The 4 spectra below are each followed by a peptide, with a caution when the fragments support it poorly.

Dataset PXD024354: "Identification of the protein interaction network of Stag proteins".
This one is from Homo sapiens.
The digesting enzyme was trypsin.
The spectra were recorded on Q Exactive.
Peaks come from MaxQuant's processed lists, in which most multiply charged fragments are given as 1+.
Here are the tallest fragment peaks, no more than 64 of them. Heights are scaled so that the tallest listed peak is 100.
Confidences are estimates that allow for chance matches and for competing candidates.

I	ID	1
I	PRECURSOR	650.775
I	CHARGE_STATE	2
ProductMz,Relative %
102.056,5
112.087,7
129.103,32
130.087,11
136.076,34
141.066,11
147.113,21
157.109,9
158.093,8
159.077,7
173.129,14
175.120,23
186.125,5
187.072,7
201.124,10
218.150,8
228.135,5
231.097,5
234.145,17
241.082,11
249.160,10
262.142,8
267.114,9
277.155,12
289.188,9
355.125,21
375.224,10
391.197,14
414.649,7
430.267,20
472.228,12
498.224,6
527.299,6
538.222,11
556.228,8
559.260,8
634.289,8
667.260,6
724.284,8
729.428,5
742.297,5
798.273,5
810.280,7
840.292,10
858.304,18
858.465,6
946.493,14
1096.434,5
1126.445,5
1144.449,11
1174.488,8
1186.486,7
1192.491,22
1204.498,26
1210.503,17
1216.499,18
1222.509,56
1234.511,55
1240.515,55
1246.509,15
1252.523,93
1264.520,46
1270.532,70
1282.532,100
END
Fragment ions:
ion	m/z
y(1)	175.120
y(8)	634.289
y(10)	858.304
b(2)	201.124
b(6)	667.260
b(7)	724.284
b(13)	1126.445
y(1)-H2O	157.109
y(1)-NH3	158.093
y(6)-H2O	472.228
y(7)-H2O	559.260
y(10)-H2O	840.292
a(2)	173.129
imm(E)	102.056
imm(R-NH3)	112.087
Suggested sequence: SLLEGEGSSGGGGR + a calcium ion in place of two protons (+37.947 Da) (site open) (tentative)

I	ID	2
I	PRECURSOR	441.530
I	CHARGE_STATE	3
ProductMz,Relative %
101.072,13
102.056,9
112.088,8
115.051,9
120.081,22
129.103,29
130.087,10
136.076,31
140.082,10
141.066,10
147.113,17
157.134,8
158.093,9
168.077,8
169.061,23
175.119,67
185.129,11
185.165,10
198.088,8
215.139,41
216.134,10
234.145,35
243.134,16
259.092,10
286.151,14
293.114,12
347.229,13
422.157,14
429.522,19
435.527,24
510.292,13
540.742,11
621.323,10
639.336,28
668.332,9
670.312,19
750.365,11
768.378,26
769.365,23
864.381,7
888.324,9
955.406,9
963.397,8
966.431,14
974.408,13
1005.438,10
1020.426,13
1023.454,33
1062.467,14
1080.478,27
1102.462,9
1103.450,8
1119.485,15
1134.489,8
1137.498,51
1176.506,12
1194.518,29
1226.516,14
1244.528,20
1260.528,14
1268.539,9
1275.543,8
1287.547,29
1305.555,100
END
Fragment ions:
ion	m/z
y(1)	175.119
y(10)	966.431
y(11)	1023.454
y(12)	1080.478
y(12)²⁺	540.742
y(13)	1137.498
y(14)	1194.518
y(11)-H2O	1005.438
y(12)-H2O	1062.467
y(13)-H2O	1119.485
y(14)-H2O	1176.506
b(2)-H2O	168.077
b(2)-NH3	169.061
a(1)	101.072
a(2)	158.093
precursor-H2O³⁺	435.527
imm(R-NH3)	112.088
Suggested sequence: QGGGGGGGSVPGIER with a calcium ion in place of two protons (+37.947 Da) (unlocalised) (tentative)

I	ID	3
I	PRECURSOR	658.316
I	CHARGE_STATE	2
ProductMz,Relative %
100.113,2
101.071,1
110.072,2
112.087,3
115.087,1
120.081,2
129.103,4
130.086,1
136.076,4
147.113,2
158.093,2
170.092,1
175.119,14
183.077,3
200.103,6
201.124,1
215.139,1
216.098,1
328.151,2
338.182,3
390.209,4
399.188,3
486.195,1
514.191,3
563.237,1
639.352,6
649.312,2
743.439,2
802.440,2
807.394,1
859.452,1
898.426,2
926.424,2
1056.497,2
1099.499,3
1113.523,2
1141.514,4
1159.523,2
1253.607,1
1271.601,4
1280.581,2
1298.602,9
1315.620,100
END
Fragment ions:
ion	m/z
y(1)	175.119
y(3)	390.209
y(7)	802.440
b(2)	200.103
b(4)	514.191
b(8)	926.424
b(10)	1141.514
y(1)-NH3	158.093
y(9)-NH3	1099.499
b(2)-NH3	183.077
a(4)	486.195
a(8)	898.426
a(10)	1113.523
precursor-H2O²⁺	649.312
precursor	1315.620
imm(Q)	101.071
imm(R-NH3)	112.087
imm(Y)	136.076
Suggested sequence: AQYEALVETNR plus a sodium ion in place of a proton (+21.982 Da), site not determined (tentative)

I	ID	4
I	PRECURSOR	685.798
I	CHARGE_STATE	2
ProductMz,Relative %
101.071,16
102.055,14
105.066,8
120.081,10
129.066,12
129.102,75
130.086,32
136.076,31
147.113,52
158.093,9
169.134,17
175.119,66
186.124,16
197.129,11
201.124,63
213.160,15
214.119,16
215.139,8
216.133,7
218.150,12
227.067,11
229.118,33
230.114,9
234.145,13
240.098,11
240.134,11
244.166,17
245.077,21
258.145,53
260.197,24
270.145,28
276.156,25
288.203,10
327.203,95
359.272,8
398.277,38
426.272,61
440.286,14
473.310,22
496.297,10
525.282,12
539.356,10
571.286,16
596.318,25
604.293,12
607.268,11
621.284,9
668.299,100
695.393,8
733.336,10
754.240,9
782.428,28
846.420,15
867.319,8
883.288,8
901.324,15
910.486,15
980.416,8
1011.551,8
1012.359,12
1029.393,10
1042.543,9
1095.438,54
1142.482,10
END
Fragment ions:
ion	m/z
y(1)	147.113
y(2)	276.156
y(8)	1029.393
y(9)	1142.482
b(2)	229.118
b(5)	607.268
b(8)	980.416
b(9)	1095.438
y(1)-H2O	129.102
y(1)-NH3	130.086
y(2)-H2O	258.145
y(8)-NH3	1012.359
a(2)	201.124
imm(Q)	101.071
imm(E)	102.055
Suggested sequence: DLIQDQNMDEK, carrying a sodium ion in place of a proton (+21.982 Da) at an undetermined site (fairly confident)
Organism: Homo sapiens